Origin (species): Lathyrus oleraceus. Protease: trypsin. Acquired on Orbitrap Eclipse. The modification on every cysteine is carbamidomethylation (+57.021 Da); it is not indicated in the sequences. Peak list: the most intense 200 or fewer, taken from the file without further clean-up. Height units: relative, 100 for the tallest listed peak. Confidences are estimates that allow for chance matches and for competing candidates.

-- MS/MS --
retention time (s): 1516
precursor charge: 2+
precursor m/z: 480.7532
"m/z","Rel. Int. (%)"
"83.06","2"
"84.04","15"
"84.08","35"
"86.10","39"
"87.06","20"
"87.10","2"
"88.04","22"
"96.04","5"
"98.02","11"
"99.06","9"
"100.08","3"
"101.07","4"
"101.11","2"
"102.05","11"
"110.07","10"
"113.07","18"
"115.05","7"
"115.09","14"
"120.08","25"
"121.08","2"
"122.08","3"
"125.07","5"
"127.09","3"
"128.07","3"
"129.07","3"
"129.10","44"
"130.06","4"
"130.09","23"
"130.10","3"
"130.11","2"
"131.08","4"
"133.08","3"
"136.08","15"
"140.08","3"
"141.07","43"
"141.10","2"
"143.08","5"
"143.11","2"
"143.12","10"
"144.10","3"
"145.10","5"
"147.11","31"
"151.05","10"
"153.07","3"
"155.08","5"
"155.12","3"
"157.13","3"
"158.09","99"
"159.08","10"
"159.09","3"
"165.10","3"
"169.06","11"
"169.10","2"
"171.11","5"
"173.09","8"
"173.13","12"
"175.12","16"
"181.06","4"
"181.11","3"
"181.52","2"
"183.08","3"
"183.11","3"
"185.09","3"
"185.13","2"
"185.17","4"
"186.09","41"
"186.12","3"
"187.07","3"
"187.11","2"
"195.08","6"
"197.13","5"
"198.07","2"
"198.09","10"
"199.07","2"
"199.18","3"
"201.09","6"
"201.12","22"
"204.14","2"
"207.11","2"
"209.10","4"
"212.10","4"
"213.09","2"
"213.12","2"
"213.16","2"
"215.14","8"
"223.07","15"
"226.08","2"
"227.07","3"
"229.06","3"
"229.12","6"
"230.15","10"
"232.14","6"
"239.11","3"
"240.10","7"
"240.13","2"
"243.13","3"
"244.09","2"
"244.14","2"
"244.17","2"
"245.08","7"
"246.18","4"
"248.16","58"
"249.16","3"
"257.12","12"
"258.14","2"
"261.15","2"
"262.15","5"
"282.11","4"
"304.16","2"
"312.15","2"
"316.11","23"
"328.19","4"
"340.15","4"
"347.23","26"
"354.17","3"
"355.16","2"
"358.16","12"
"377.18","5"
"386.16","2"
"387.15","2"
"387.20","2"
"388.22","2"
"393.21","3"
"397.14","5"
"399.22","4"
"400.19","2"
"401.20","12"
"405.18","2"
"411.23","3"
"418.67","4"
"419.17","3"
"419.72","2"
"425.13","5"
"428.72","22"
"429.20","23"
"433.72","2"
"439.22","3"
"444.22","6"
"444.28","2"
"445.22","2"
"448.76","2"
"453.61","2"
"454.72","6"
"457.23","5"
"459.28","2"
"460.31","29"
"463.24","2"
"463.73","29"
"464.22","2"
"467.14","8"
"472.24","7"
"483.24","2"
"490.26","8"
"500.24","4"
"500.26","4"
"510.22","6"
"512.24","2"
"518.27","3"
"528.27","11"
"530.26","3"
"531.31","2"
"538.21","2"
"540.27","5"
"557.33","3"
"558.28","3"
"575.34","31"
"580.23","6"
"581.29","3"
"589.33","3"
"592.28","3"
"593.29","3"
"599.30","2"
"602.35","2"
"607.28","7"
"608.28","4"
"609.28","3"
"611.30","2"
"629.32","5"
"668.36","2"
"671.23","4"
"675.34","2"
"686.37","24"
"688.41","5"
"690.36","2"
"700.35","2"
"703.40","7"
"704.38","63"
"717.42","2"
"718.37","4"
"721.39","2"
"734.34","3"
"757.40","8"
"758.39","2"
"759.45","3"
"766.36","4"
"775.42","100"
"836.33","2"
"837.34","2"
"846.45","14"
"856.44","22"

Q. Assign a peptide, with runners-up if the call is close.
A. NAAEDLVTK
Probability: 0.99

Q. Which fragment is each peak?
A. 84.04 [Imm-E-18] | 84.08 [Imm-K-17] | 86.10 [Imm-L/I] | 87.06 [a1] | 87.10 [Imm-L/I iso1] | 88.04 [Imm-D] | 101.11 [Imm-K] | 102.05 [Imm-E] | 115.09 [internal AA-28] | 129.10 [y1-18] | 130.09 [y1-17] | 143.08 [internal AA] | 147.11 [y1] | 158.09 [a2] | 169.06 [b2-17] | 173.09 [internal AE-28] | 173.13 [internal VT-28] | 183.08 [internal AE-18] | 183.11 [internal VT-18] | 185.17 [internal LV-28] | 186.09 [b2] | 201.09 [internal AE] | 201.12 [internal VT] | 213.16 [internal LV] | 227.07 [internal ED-18] | 229.12 [internal DL] | 230.15 [y2-18] | 239.11 [b3-18] | 240.10 [b3-17] | 245.08 [internal ED] | 248.16 [y2] | 257.12 [b3] | 316.11 [internal AED] | 328.19 [internal DLV] | 340.15 [internal EDL-18] | 347.23 [y3] | 358.16 [internal EDL] | 387.15 [internal AAED] | 388.22 [y7(2+)] | 429.20 [internal AEDL] | 457.23 [internal EDLV] | 460.31 [y4] | 472.24 [p-17(2+)] | 557.33 [y5-18] | 575.34 [y5] | 686.37 [y6-18] | 704.38 [y6] | 757.40 [y7-18] | 758.39 [y7-17] | 775.42 [y7] | 846.45 [y8]

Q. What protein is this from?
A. Uncharacterized protein (KIW84_074098, A0A9D4VSV0, Pisum sativum), residues 1075 to 1083.

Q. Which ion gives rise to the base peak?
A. mz=775.42; ion=y7; description=the last 7 residues (AEDLVTK), charge 1+

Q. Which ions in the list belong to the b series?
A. b2 and b3.

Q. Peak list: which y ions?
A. y1, y2, y3, y4, y5, y6, y7 and y8.